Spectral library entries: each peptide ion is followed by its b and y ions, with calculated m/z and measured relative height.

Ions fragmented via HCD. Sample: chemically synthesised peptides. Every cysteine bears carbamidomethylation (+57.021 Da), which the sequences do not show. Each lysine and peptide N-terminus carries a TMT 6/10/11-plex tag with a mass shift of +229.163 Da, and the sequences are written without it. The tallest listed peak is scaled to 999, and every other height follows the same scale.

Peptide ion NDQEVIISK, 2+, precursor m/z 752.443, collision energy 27
(344.213,200) "b1"
(376.276,290) "y1"
(459.240,999) "b2"
(463.308,539) "y2"
(576.392,330) "y3"
(587.299,150) "b3"
(689.476,360) "y4"
(716.341,300) "b4"
(788.544,300) "y5"
(815.410,320) "b5"
(917.587,90) "y6"
(928.494,350) "b6"
(1041.578,310) "b7"
(1045.646,609) "y7"
(1128.610,140) "b8"
(1160.672,90) "y8"

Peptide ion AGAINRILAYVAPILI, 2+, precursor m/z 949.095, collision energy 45
(132.102,90) "y1"
(245.186,250) "y2"
(301.207,430) "b1"
(358.229,360) "b2"
(429.266,999) "b3"
(519.835,380) "b8++"
(542.350,749) "b4"
(555.353,799) "b9++"
(636.885,869) "b10++"
(656.393,360) "b5"
(678.424,30) "y12++"
(686.419,350) "b11++"
(721.938,140) "b12++"
(770.464,200) "b13++"
(812.494,160) "b6"
(925.578,60) "b7"
(1038.662,50) "b8"
(1109.699,110) "b9"
(1272.763,120) "b10"
(1371.831,40) "b11"

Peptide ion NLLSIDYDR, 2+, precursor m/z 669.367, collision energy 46
(175.119,999) "y1"
(290.146,70) "y2"
(344.213,739) "b1"
(453.209,440) "y3"
(457.297,480) "b2"
(568.236,40) "y4"
(570.381,250) "b3"
(657.413,190) "b4"
(681.320,10) "y5"
(768.352,30) "y6"
(770.497,10) "b5"
(881.436,20) "y7"
(885.524,60) "b6"
(994.520,10) "y8"

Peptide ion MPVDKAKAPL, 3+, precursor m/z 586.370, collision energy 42
(132.102,10) "y1"
(229.155,330) "y2"
(300.192,40) "y3"
(361.211,999) "b1"
(458.263,70) "b2"
(515.312,60) "b5++"
(543.376,380) "y6++"
(550.831,60) "b6++"
(557.332,60) "b3"
(600.889,60) "y7++"
(657.450,100) "y4"
(672.359,270) "b4"
(698.950,529) "y9++"
(728.487,90) "y5"
(764.978,50) "b8++"
(1200.772,10) "y7"

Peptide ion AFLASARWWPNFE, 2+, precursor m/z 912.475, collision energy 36
(148.060,40) "y1"
(295.129,160) "y2"
(301.207,999) "b1"
(409.172,80) "y3"
(448.276,769) "b2"
(473.787,450) "b7++"
(506.225,619) "y4"
(561.360,450) "b3"
(566.827,140) "b8++"
(632.397,320) "b4"
(659.867,270) "b9++"
(692.304,120) "y5"
(708.393,90) "b10++"
(719.429,190) "b5"
(765.414,320) "b11++"
(790.466,120) "b6"
(838.949,90) "b12++"
(946.567,100) "b7"
(1034.484,30) "y7"
(1105.521,40) "y8"
(1132.646,50) "b8"
(1192.553,110) "y9"
(1263.591,200) "y10"
(1318.726,80) "b9"
(1376.675,150) "y11"
(1523.743,110) "y12"

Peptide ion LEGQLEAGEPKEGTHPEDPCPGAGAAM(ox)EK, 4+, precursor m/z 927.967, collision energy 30
(326.681,30) "y3++"
(343.254,50) "b1"
(362.199,40) "y4++"
(376.276,120) "y1"
(426.228,20) "y6++"
(461.747,20) "y7++"
(472.297,70) "b2"
(505.318,120) "y2"
(538.784,669) "y9++"
(618.799,40) "y10++"
(652.354,120) "y3"
(657.377,80) "b4"
(667.326,300) "y11++"
(679.034,150) "b15+++"
(711.384,10) "b16+++"
(723.391,210) "y4"
(724.839,40) "y12++"
(754.399,240) "b17+++"
(770.461,60) "b5"
(792.741,999) "b18+++"
(794.428,100) "y5"
(825.092,80) "b19+++"
(837.887,300) "y14++"
(851.449,350) "y6"
(851.754,80) "y20+++"
(870.483,110) "b12++"
(878.435,599) "b20+++"
(898.993,40) "b13++"
(899.504,130) "b6"
(910.786,20) "b21+++"
(913.775,10) "y22+++"
(922.487,100) "y7"
(929.794,170) "b22+++"
(937.455,20) "y23+++"
(949.517,170) "b14++"
(953.473,280) "b23+++"
(970.541,50) "b7"
(972.480,170) "b24+++"
(979.508,80) "y8"
(985.451,20) "y17++"
(996.159,170) "b25+++"
(1018.047,789) "b15++"
(1019.838,110) "b26+++"
(1027.562,30) "b8"
(1068.850,40) "b27+++"
(1076.561,569) "y9"
(1131.094,110) "b17++"
(1156.605,210) "b9"
(1188.608,659) "b18++"
(1236.591,50) "y10"
(1237.134,20) "b19++"
(1277.128,30) "y20++"
(1317.150,120) "b20++"
(1333.644,300) "y11"
(1448.671,30) "y12"
(1674.766,20) "y14"

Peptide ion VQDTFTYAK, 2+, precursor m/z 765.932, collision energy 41
(329.239,659) "b1"
(376.276,769) "y1"
(447.313,599) "y2"
(457.297,300) "b2"
(572.324,999) "b3"
(610.376,420) "y3"
(673.372,370) "b4"
(711.424,350) "y4"
(820.440,350) "b5"
(858.492,170) "y5"
(921.488,360) "b6"
(959.540,300) "y6"
(1074.567,160) "y7"
(1084.551,160) "b7"
(1155.588,80) "b8"
(1202.625,150) "y8"

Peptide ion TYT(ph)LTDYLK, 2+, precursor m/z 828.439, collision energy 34
(331.218,539) "b1"
(376.276,969) "y1"
(489.360,350) "y2"
(494.281,400) "b2"
(652.423,999) "y3"
(767.450,250) "y4"
(868.498,380) "y5"
(981.582,519) "y6"
(1004.454,120) "b6"